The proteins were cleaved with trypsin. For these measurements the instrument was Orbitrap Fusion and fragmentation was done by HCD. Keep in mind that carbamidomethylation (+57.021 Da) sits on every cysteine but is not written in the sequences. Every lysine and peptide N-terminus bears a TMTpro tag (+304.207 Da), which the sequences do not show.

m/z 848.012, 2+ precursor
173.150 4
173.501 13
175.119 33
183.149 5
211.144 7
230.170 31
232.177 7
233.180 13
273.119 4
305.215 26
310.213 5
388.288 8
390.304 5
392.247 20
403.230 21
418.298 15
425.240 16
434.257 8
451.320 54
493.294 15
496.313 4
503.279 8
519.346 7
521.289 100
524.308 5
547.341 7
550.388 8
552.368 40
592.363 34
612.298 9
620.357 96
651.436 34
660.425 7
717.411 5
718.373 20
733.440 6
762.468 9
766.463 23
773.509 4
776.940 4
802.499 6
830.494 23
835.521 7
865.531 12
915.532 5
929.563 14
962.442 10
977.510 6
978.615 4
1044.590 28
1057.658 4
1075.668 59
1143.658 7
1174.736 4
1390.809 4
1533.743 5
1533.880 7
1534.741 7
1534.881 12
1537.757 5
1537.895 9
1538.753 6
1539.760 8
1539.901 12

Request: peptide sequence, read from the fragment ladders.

Precursor m/z 848.012 at 2+ works out to 1694.009 Da neutral mass.

y ions, from the C-terminus, starting at water plus a proton (19.018):
y1 451.320: +432.302 = K(+304.21)
y2 552.368: +101.048 = T
y3 651.436: +99.068 = V
y4 766.463: +115.027 = D
y5 865.531: +99.068 = V
y6 978.615: +113.084 = L/I
y7 1075.668: +97.053 = P
y8 1174.736: +99.068 = V
Mass difference, last y ion to MH+: 520.28 = possibly D + T, or E + S, after taking off the terminal +304.21

b series | from N-terminus | start H+ (1.007):
b1 392.247: +391.240 = S with the terminal +304.21
b2 521.289: +129.042 = E
b3 620.357: +99.068 = V
b4 717.411: +97.054 = P
b5 830.494: +113.083 = L/I
b6 929.563: +99.069 = V
b7 1044.590: +115.027 = D
b8 1143.658: +99.068 = V
How far from the last b ion to MH+ minus water? 533.35 = possibly K(+304.21) + T

The matched peptide is SEVPLVDVTK, calculated mass 1694.011 Da. The masses do not tell L from I, so that choice is not read from the ladders.

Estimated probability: 99%
Labelled peaks:
internal PL-CO 183.149
internal PL 211.144
intact tag 305.215
internal VPL 310.213
b1 392.247
internal PLVD 425.240
y1 451.320
a2 493.294
b2-H2O 503.279
b2 521.289
internal PLVDV 524.308
y2 552.368
a3 592.363
b3 620.357
y3 651.436
b4 717.411
y4 766.463
a5 802.499
b5 830.494
y5 865.531
b6 929.563
y6 978.615
b7 1044.590
y7-H2O 1057.658
y7 1075.668
b8 1143.658
y8 1174.736
Looks chimeric with: LTVDEDLSDIDR, 2+, precursor 847.94. Ions: y1 175.119, y3 403.230, b2 519.346, y6 718.373, b4 733.440, y8 962.442, b6 977.510